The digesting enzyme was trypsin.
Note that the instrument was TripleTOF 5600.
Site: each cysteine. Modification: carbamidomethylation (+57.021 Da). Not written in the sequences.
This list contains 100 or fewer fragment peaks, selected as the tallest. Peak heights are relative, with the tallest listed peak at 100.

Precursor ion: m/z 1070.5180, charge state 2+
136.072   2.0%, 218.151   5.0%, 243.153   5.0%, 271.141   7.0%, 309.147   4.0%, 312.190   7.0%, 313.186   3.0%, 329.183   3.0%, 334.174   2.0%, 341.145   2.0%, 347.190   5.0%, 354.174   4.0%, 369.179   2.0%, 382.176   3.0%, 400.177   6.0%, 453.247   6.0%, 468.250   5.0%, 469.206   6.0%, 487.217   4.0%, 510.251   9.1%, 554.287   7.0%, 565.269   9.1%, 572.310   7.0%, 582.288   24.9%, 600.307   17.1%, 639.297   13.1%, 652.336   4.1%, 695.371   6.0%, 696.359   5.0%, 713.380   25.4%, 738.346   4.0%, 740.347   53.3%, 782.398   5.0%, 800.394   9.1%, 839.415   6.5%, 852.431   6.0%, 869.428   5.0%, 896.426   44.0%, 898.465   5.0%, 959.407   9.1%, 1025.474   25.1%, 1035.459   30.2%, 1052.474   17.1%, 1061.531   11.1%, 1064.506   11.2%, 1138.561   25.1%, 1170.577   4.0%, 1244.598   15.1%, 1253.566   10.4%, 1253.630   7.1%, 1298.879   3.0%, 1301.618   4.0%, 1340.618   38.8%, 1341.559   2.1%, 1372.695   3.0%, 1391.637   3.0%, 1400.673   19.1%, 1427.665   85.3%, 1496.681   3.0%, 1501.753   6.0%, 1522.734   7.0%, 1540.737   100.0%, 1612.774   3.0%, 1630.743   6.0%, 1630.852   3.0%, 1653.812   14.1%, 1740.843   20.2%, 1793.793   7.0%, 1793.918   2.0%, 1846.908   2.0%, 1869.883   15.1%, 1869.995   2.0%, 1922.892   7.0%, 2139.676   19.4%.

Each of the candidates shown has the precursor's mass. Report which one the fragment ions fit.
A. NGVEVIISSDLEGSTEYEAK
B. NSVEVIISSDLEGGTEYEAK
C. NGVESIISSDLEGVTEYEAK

Result: C, NGVESIISSDLEGVTEYEAK.

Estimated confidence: confident, 99%
Assigned peaks: 218.151 = y2, 347.190 = y3, 510.251 = y4, 639.297 = y5, 740.347 = y6, 839.415 = y7, 896.426 = y8, 1025.474 = y9, 1138.561 = y10, 1253.566 = y11, 1340.618 = y12, 1427.665 = y13, 1540.737 = y14, 1653.812 = y15, 1740.843 = y16, 1869.883 = y17, 271.141 = b3, 400.177 = b4, 487.217 = b5, 600.307 = b6, 713.380 = b7, 1244.598 = b12, 1301.618 = b13, 1400.673 = b14, 1501.753 = b15, 1922.892 = b18, 329.183 = y3-H2O, 1522.734 = y14-H2O, 382.176 = b4-H2O, 469.206 = b5-H2O, 582.288 = b6-H2O, 695.371 = b7-H2O, 696.359 = b7-NH3, 782.398 = b8-H2O, 869.428 = b9-H2O, 1612.774 = b16-H2O, 1372.695 = a14, 1061.531 = prec-H2O++